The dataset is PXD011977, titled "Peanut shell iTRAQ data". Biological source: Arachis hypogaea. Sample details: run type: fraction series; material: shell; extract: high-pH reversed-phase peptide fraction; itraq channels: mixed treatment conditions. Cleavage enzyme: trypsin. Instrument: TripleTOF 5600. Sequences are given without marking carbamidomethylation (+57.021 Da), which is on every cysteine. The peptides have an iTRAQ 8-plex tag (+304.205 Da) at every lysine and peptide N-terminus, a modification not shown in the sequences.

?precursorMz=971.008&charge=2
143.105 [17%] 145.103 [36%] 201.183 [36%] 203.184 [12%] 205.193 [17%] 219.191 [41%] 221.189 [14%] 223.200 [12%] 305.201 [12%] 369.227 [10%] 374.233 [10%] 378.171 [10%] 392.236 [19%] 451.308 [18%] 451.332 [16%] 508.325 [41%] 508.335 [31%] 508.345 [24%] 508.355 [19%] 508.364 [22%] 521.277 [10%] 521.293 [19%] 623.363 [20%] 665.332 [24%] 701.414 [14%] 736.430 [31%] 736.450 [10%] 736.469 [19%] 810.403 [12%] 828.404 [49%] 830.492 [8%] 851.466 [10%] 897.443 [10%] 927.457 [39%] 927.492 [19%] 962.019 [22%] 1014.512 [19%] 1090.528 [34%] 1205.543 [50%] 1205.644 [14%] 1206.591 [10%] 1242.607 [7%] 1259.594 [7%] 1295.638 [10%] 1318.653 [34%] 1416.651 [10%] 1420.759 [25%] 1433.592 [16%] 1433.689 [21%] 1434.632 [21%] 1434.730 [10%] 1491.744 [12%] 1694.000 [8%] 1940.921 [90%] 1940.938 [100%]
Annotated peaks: 392.24 is b1, 451.31 is y1, 508.34 is y2, 521.29 is b2, 623.36 is y3, 665.33 is b4, 736.45 is y4, 810.40 is b5-H2O, 828.40 is b5, 851.47 is y5, 927.46 is b6, 962.02 is prec-H2O++, 1090.53 is b7, 1205.54 is b8, 1318.65 is b9, 1416.65 is b10-NH3, 1433.69 is b10
ID: SEGSYVYDIN[Deamidated]GK [0.99]
Modifications: deamidation on N10
Matched intensity: 34%
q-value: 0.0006
Precursor neutral mass: 1940.001 Da
Residues the ladder does not order: G3-S4